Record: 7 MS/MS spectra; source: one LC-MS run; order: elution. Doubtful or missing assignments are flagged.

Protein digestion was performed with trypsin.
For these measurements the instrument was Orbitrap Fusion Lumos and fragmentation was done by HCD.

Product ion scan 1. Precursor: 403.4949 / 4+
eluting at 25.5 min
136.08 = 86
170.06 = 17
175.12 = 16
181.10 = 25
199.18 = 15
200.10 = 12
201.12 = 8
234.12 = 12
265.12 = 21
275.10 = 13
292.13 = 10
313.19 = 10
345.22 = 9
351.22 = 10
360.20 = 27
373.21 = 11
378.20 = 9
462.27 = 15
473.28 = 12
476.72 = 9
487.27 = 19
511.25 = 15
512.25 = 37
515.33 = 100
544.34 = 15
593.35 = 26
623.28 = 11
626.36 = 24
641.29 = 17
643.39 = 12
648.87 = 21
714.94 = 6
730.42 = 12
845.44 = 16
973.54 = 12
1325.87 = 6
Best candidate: ILAQLVKDKD(+14.02)IGQR
Match probability: 0.55
Lower-ranked matches: ILAQLVKDK(+14.02)DIGQR, 0.25
Ion assignments (top candidate):
- y(3), 360.20
- y(10)^2, 593.35
- y(11)-NH3^2, 648.87
- y(8)^2, 487.27
- y(7), 845.44
- y(1), 175.12
- a(2), 199.18
- y(4), 473.28
- y(6), 730.42
- y(8), 973.54
- int. LAQ, 313.19

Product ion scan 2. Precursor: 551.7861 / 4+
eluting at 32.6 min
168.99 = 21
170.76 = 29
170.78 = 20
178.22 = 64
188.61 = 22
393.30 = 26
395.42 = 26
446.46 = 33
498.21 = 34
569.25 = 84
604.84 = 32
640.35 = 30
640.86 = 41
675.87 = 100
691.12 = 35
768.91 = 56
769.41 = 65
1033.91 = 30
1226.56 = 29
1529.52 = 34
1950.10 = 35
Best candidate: R(+14.02)LPLGGSRDEIAAEGVAC(+57.02)YR
Match probability: 0.10
Lower-ranked matches: RLPLGGSR(+14.02)DEIAAEGVAC(+57.02)YR, 0.10; RLPLGGSRD(+14.02)EIAAEGVAC(+57.02)YR, 0.10; RLPLGGSRDE(+14.02)IAAEGVAC(+57.02)YR, 0.05
Ion assignments (top candidate):
- b(13)^2, 675.87
- y(4), 569.25
- b(15)^2 iso1, 769.41
- b(15)^2, 768.91
- b(12)^2 iso1, 640.86
- y(3), 498.21
- b(11)^2, 604.84
- b(12)^2, 640.35

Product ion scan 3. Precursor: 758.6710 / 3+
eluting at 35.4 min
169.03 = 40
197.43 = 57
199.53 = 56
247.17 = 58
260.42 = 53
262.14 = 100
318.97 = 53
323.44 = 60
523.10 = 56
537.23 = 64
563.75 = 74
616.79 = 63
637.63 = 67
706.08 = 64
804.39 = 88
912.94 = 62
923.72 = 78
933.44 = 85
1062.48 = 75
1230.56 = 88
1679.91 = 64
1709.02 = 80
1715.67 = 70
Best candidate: EQAAAEGEEQPAEEWETVNR as its M+1 isotope
Match probability: 0.60
Ion assignments:
- y(6), 804.39
- y(10), 1230.56
- y(7), 933.44
- y(8), 1062.48

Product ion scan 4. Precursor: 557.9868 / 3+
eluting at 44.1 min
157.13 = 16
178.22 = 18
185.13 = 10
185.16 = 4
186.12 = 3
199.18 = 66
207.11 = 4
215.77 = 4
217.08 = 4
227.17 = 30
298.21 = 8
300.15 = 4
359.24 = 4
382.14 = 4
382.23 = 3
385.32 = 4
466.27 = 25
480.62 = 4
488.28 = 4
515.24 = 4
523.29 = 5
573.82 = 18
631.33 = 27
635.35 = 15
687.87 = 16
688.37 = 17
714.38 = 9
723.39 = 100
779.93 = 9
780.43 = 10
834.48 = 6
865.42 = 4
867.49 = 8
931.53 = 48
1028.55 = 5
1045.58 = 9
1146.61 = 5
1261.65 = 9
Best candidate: IIAIDTNPAKFEIAR
Match probability: 0.75
Ion assignments:
- y(13)^2, 723.39
- a(2), 199.18
- y(8), 931.53
- b(2), 227.17
- y(11)^2, 631.33
- y(8)^2, 466.27
- y(10)^2, 573.82
- y(12)^2 iso1, 688.37
- y(12)^2, 687.87
- int. IA-CO, 157.13
- y(5), 635.35
- int. IA, 185.13
- y(14)^2 iso1, 780.43
- y(9), 1045.58
- y(13)-H2O^2, 714.38
- y(11), 1261.65
- y(14)^2, 779.93
- b(3), 298.21
- y(7), 834.48
- y(9)-NH3, 1028.55
- y(10), 1146.61
- y(9)^2, 523.29
- int. DT, 217.08
- y(3), 359.24
- y(4), 488.28
- int. AID, 300.15
- y(6)^2, 382.23

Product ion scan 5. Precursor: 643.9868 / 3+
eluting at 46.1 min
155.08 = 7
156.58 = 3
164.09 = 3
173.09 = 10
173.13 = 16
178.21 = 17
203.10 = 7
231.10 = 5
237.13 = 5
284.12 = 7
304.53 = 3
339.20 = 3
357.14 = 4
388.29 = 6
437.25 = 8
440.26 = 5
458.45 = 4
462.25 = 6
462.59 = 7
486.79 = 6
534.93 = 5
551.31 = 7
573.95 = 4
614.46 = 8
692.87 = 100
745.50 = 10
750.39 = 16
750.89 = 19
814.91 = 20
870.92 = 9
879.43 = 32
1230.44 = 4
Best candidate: ATEEDPWEAVNRPIFR
Match probability: 0.90
Chemical formula: C86H128N24O27
Precursor error: +0.3 ppm
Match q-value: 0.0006
Termini: one end was not made by the enzyme
Residues the ladder does not order: A1-T2, P6-W7, A9-R16
Ion assignments:
- y(11)^2, 692.87
- y(14)^2, 879.43
- y(13)^2, 814.91
- y(12)^2 iso1, 750.89
- y(12)^2, 750.39
- b(2), 173.09
- y(14)-NH3^2, 870.92
- y(9)^2, 551.31
- b(2)-H2O, 155.08
- b(3)-H2O, 284.12
- int. TE-CO, 203.10
- y(8)^2, 486.79
- int. TE, 231.10

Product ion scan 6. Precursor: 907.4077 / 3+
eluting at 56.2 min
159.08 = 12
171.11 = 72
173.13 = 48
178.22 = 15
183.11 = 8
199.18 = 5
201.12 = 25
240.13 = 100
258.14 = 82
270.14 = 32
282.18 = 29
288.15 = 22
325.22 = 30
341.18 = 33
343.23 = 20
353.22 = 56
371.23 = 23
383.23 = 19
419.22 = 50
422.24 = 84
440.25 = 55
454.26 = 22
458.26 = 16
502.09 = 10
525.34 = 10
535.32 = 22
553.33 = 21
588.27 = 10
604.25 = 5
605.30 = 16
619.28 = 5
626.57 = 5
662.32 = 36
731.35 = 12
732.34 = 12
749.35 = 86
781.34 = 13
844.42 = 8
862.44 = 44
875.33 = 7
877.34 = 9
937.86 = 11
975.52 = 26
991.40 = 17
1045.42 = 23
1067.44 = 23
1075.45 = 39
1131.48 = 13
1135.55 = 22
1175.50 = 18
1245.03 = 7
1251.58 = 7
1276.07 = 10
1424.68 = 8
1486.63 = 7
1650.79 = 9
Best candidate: unidentified

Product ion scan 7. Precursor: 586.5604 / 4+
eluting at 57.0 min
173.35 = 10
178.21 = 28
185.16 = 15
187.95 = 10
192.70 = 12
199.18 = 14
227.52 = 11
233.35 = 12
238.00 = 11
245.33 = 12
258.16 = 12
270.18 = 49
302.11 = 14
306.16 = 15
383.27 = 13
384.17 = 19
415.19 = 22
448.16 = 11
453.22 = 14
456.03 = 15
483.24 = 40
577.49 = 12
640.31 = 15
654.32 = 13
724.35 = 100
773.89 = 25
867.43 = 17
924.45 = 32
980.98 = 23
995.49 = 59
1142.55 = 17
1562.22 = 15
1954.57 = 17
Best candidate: IGVLLDWVPAHFPTDEHGLAR
Match probability: 0.90
Chemical formula: C109H163N29O29
Precursor error: -2.0 ppm
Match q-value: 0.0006
Termini: one end was not made by the enzyme
Residues the ladder does not order: I1-V3, D6-W7, P9-A10, P13-R21
Ion assignments:
- y(13)^2, 724.35
- y(9), 995.49
- b(3), 270.18
- y(13)^3, 483.24
- y(16)^2, 924.45
- y(14)^2, 773.89
- y(17)^2, 980.98
- int. LDW, 415.19
- y(10), 1142.55
- y(11)^2, 640.31
- int. PAH, 306.16
- int. DW, 302.11
- int. PAHF, 453.22
- y(17)^3, 654.32
- b(4), 383.27